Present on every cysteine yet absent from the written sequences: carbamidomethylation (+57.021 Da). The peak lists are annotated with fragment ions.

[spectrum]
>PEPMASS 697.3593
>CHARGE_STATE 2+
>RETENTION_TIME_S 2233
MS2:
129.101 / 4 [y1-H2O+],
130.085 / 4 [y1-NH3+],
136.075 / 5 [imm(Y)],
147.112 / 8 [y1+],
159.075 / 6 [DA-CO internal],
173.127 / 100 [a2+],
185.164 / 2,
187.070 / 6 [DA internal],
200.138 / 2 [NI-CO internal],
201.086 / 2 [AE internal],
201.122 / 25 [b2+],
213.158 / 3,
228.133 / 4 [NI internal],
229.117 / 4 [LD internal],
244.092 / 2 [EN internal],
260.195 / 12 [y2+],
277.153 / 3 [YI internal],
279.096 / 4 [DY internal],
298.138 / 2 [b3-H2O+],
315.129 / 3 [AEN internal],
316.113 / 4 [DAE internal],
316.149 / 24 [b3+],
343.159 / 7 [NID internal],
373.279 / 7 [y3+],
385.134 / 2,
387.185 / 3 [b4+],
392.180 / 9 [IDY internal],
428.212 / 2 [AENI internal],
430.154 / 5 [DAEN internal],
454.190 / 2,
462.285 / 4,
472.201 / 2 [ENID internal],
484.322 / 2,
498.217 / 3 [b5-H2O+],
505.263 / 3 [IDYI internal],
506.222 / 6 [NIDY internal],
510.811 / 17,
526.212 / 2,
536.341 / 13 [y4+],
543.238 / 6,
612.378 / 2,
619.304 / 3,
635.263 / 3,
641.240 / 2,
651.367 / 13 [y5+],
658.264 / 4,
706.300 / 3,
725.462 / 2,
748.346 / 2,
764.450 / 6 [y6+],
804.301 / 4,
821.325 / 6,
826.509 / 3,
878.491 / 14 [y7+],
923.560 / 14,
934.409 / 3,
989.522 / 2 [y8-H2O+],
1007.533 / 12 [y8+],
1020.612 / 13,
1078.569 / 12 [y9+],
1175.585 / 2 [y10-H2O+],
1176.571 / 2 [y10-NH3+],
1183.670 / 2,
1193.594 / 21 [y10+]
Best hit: SLDAENIDYIIK (confidence 0.99)
PTMs: none | Chemical formula: C62H100N14O22 | Monoisotopic mass: 1392.7137 Da | Precursor mass error: -6.9 ppm | Share of listed intensity explained: 78% | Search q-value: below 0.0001 | Protein match: (P)ppGpp synthetase I, SpoT/RelA (Fjoh_2223, A5FHR5) | Residues: 237-248 | Organism: Flavobacterium johnsoniae

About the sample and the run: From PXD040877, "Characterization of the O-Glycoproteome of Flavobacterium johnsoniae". Sample species: Flavobacterium johnsoniae UW101. Conditions of this sample: strain: UW101; material: soluble fraction; extract: SDS-PAGE gel bands, trypsin digest. Proteolytic enzyme: trypsin. Note that the instrument was Orbitrap Fusion Lumos.